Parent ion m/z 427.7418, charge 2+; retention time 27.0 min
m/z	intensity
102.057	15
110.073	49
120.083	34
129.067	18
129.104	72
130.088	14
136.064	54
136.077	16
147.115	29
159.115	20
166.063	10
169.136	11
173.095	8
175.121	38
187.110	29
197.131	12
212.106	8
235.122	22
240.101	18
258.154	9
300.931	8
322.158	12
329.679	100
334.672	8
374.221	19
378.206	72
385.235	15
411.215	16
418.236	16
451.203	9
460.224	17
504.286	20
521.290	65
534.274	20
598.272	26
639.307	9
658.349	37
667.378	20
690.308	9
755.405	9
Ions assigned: y1 +R at 175.12, y3 +AQ at 374.22, y4 +F at 521.29, y5 +H at 658.35, y5²⁺ at 329.68, y6 +P at 755.41, y6²⁺ at 378.21, b2 +VP at 197.13, a2 at 169.14, int(PH) at 235.12, Imm-H at 110.07, Imm-F at 120.08
Sequence: VPHFAQR (98%)
PTMs: none | Molecular formula: C39H59N13O9 | Mass error: +15.4 ppm | Bond coverage: 5 of 6 | Cleavage: one end was not made by the enzyme | Order not shown by the fragments: A5-Q6

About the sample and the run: The sample: material: bacterial cells; medium: meat simulation medium; time: exponential growth phase. The protease here was trypsin. Instrument used: Q Exactive HF-X. Fragmentation used: HCD.